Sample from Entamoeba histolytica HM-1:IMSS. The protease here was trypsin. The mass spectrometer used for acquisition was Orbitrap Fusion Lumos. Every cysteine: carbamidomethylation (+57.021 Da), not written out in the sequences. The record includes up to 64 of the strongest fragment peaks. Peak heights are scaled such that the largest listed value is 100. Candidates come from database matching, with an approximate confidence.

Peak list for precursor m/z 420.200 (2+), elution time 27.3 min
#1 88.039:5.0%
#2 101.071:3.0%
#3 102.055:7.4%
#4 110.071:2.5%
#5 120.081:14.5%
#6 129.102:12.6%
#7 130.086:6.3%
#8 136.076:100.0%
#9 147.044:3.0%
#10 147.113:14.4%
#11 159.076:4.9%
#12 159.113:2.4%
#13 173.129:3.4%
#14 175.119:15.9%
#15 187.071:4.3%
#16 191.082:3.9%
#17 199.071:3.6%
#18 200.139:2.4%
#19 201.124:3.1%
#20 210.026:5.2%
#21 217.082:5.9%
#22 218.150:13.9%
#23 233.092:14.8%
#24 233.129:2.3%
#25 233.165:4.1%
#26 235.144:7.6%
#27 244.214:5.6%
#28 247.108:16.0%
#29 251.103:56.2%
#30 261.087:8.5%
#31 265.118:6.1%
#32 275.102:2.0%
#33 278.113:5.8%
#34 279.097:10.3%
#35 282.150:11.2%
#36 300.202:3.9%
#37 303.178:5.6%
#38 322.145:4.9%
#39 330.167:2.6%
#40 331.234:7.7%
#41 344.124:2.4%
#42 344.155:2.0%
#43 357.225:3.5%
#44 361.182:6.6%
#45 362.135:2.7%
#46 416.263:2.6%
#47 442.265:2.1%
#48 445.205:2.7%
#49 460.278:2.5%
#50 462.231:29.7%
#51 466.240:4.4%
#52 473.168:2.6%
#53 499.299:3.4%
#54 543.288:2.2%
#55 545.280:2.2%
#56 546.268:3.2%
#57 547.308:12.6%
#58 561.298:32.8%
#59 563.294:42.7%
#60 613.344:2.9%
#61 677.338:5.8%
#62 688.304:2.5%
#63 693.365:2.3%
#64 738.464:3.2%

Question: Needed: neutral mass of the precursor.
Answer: 838.385 Da, calculated as (m/z − 1.00728) × 2.

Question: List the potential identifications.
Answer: DYVTGER
How sure: strong, 95%

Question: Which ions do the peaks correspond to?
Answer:
175.119 → y1
361.182 → y3
462.231 → y4
561.298 → y5
279.097 → b2
344.155 → y3-NH3
445.205 → y4-NH3
543.288 → y5-H2O
261.087 → b2-H2O
88.039 → a1
251.103 → a2
159.076 → TG internal
173.129 → VT-CO internal
187.071 → GE internal
201.124 → VT internal
102.055 → imm. E
136.076 → imm. Y

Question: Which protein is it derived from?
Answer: RNA recognition motif domain containing protein (EHI_017030, C4MAK5), residues 185 to 191.

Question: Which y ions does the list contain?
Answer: y1, y3, y4 and y5.

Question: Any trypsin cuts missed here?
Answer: Count: 0.